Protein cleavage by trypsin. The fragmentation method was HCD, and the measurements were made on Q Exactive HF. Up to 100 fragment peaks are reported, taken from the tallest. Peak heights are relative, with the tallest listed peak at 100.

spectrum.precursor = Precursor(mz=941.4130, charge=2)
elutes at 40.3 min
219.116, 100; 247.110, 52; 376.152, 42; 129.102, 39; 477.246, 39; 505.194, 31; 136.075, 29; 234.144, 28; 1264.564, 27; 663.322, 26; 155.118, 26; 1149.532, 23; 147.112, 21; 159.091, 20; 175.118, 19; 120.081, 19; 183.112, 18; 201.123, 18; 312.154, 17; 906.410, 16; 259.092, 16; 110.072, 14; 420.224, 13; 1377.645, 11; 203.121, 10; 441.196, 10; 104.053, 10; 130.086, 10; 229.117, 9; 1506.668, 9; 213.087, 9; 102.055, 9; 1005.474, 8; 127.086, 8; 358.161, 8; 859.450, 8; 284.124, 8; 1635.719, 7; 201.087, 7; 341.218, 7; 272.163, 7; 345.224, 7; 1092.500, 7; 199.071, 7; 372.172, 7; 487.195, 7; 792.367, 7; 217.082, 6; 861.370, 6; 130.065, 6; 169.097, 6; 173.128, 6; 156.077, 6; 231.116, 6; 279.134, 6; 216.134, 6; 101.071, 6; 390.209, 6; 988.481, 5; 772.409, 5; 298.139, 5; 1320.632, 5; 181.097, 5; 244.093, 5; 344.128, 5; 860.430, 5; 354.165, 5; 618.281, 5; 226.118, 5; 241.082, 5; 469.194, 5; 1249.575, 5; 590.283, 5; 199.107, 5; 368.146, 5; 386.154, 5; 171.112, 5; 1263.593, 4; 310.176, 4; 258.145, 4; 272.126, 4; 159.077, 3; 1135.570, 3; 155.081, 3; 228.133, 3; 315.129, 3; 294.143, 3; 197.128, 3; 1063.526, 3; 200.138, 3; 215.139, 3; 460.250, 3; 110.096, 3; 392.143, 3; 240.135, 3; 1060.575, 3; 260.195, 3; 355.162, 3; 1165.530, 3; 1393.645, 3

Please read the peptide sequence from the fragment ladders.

Precursor m/z 941.4130 at 2+ works out to 1880.811 Da neutral mass.

Here is the y series, read from the C-terminus and starting from water plus a proton (19.018):
y1 147.112: +128.094 = K
y2 234.144: +87.032 = S
y3 420.224: +186.080 = W
y4 477.246: +57.022 = G
y5 663.322: +186.076 = W
y6 792.367: +129.045 = E
y7 906.410: +114.043 = N
y8 1005.474: +99.064 = V
y9 1092.500: +87.026 = S
y10 1149.532: +57.032 = G
y11 1264.564: +115.032 = D
y12 1377.645: +113.081 = L/I
y13 1506.668: +129.023 = E
y14 1635.719: +129.051 = E
Gap from the last y ion to MH+: 246.10 = a gap, perhaps M(+15.99) + V

In the b series, reading runs from the N-terminus and begins at a proton (1.007):
b2 247.110: +246.103 = a gap, perhaps M(+15.99) + V
b3 376.152: +129.042 = E
b4 505.194: +129.042 = E
b5 618.281: +113.087 = L/I

These singly charged ions give only part of the sequence: [246.103]EELDGSVNEWGWSK. Any L could be I.

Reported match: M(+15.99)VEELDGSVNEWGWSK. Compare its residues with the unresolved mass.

The gap of 246.103 is M(+15.99)V, calculated 246.104.
Total: 1880.825 Da calculated, 1880.811 Da from the precursor.

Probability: 0.90
Matched peaks:
219.116 → a2+
247.110 → b2+
376.152 → b3+
129.102 → y1-H2O+
477.246 → y4+
505.194 → b4+
234.144 → y2+
1264.564 → y11+
663.322 → y5+
1149.532 → y10+
147.112 → y1+
159.091 → Imm-W
183.112 → b2-CH4SO+
201.123 → int(VE-CO)
312.154 → b3-CH4SO+
906.410 → y7+
259.092 → int(EE)
420.224 → y3+
1377.645 → y12+
441.196 → b4-CH4SO+
104.053 → Imm-M
130.086 → y1-NH3+
229.117 → int(VE)
1506.668 → y13+
102.055 → Imm-E
1005.474 → y8+
358.161 → int(VEE)
1635.719 → y14+
1092.500 → y9+
372.172 → int(EEL)
487.195 → int(NEWG)
792.367 → y6+
216.134 → y2-H2O+
244.093 → int(NE)
354.165 → int(EEL-H2O)
618.281 → b5+
241.082 → int(EE-H2O)
590.283 → a5+